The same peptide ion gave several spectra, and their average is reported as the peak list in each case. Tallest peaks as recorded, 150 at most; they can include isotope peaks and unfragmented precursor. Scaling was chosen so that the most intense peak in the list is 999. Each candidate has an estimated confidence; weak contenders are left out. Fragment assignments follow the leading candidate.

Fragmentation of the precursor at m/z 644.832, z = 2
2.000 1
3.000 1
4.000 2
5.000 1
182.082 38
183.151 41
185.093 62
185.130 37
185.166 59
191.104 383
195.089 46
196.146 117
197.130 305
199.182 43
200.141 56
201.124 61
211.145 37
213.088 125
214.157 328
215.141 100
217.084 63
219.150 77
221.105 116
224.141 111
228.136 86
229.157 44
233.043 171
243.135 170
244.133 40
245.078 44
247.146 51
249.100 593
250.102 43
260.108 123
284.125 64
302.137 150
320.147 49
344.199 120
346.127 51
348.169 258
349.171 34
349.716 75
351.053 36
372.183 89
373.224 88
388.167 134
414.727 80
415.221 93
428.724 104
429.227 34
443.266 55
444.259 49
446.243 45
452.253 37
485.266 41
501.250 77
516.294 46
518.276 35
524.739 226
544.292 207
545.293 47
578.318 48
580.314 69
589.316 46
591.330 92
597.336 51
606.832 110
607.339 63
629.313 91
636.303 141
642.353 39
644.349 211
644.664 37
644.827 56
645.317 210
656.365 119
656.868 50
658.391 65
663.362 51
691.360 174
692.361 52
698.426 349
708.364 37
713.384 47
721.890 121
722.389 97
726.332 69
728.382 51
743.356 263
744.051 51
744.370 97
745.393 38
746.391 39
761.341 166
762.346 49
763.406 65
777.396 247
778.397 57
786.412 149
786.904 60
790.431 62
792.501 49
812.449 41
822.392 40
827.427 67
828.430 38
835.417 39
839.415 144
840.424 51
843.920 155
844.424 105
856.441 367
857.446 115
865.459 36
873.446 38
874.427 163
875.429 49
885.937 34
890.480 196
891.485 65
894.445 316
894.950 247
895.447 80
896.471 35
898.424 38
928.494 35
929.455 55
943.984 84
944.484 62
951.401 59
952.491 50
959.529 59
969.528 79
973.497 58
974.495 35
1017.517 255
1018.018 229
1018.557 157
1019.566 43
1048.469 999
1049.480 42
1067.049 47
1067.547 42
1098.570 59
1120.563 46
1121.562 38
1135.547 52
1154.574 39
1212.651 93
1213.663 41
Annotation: y2 = 191.104, b2 = 260.108, y3-H2O = 302.137, y3 = 320.147, b3 = 388.167, y4-H2O = 415.221, b4 = 501.250, b5 = 629.313, y6-H2O = 642.353, p++ = 644.827, b6-NH3 = 726.332, b6 = 743.356, b6 iso1 = 744.370, b7-NH3 = 839.415, b7-NH3 iso1 = 840.424, b7 = 856.441, b7 iso1 = 857.446, b8-NH3 = 952.491, b8 = 969.528, b9 = 1098.570
Likeliest peptide: MQQLQNIIETA 99%
Monoisotopic mass: 1287.6493 Da | Explained intensity: 17% | Backbone bonds with an ion: 8 of 10 | Source protein: 2,3,4,5-tetrahydropyridine-2,6-dicarboxylate N-succinyltransferase (dapD, P0A9D8) | Taxon: Escherichia coli | Order taken from the database: M1-Q2, T10-A11

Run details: Taxonomy: Escherichia coli. The fragmentation method was HCD.